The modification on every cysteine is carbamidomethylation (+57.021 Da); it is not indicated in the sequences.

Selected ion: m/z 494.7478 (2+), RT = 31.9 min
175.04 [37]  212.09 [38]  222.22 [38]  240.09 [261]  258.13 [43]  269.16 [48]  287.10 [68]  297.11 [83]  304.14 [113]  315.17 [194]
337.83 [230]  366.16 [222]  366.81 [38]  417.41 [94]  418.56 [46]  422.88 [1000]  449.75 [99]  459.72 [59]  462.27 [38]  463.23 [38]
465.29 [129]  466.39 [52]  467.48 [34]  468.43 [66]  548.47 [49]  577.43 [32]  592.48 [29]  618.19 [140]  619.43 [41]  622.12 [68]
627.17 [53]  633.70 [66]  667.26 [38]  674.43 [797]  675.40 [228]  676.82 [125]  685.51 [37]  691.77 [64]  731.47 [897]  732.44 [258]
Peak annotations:
175.04	y1 +R
304.14	y2 +E
417.41	y3 +L
577.43	y4 +C
674.43	y5 +P
337.83	y5++
731.47	y6 +G
366.16	y6++
422.88	y7++ +L
258.13	b3 +GSL
315.17	b4 +G
685.51	b7 +PCL
240.09	b3-H2O
297.11	b4-H2O
667.26	b7-H2O
675.40	y5 13C
732.44	y6 13C
Potential peptides:
#1 GSLGPCLER - 99%
PTMs: only the fixed ones
Calculated monoisotopic mass: 987.4808 Da
Precursor error: +0.3 ppm
Share of listed intensity explained: 76%
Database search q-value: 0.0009
Protein: WAP four-disulfide core domain 2 (WFDC2, A0A8V0YTD7)
Protein's organism: Gallus gallus
Precursor neutral mass: 987.481 Da
Residues whose order the peaks leave open: G1-S2

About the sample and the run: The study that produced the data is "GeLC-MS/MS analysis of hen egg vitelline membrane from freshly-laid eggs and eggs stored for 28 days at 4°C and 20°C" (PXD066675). The sample was taken from Gallus gallus. The sample: strain: Lohmann Tradition laying hens; material: egg vitelline membrane; time: 28 days storage; treatment: storage at 4 °C. The proteins underwent trypsin digestion. Instrument | LTQ Orbitrap Velos. Low-resolution MS/MS; allow 0.5 m/z on fragment masses.